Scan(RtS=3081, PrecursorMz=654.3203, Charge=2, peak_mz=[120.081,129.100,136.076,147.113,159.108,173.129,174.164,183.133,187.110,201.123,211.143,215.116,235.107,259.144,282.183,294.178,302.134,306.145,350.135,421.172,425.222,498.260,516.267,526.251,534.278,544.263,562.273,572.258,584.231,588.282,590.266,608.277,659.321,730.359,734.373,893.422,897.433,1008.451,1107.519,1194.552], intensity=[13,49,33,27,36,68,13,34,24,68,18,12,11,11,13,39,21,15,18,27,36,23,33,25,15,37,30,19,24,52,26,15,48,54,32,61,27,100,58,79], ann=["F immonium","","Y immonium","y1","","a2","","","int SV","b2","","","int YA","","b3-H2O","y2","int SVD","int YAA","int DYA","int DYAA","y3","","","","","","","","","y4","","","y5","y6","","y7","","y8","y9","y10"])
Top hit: ISVDYAAYMFK
Est. probability: 0.99
Modifications: none
Calculated monoisotopic mass: 1306.6268 Da
Share of listed intensity explained: 64%
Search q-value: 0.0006
Precursor neutral mass: 1306.626 Da

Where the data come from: The sample was digested using trypsin.